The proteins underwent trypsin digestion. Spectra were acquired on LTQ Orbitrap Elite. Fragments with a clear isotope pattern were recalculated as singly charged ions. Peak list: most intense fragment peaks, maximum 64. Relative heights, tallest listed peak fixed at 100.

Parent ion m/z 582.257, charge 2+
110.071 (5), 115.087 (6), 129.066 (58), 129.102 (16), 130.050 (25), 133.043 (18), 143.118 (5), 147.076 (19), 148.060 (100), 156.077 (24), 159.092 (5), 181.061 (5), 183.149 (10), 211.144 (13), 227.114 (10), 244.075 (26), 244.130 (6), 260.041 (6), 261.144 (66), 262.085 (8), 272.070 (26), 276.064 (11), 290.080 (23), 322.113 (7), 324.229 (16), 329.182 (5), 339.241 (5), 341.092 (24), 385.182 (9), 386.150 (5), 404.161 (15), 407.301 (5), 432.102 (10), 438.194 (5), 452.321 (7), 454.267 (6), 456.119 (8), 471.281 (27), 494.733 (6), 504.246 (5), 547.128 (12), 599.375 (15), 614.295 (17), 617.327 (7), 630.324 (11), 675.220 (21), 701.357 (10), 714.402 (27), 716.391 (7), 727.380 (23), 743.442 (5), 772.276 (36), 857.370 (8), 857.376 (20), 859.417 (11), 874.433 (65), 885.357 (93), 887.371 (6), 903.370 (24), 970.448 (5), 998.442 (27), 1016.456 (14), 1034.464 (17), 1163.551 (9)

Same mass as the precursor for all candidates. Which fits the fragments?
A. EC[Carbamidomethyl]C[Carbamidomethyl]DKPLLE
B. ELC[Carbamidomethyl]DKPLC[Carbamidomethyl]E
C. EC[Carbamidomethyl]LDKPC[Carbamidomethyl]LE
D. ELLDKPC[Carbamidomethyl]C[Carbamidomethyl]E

Best fit: A
How many b and y ions does each candidate match? 10 for A, 3 for B, 7 for C and 3 for D.

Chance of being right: 99%
Identified fragments: 148.06 [y1], 885.36 [b7-H2O], 261.14 [y2], 874.43 [y7], 772.28 [b6-H2O], 471.28 [y4], 714.40 [y6], 998.44 [b8-H2O], 272.07 [b2-H2O], 130.05 [y1-H2O], 903.37 [b7], 290.08 [b2], 675.22 [b5-H2O], 133.04 [Imm-C(cam)], 1034.46 [y8], 324.23 [internal-PLL], 599.38 [y5], 404.16 [internal-C[Carbamidomethyl]DK], 1016.46 [b8], 211.14 [internal-PL], 547.13 [b4-H2O], 276.06 [internal-C[Carbamidomethyl]D], 432.10 [b3-H2O], 183.15 [internal-PL-CO], 262.09 [a2], 452.32 [internal-KPLL], 454.27 [internal-DKPL], 244.13 [internal-DK], 339.24 [internal-KPL]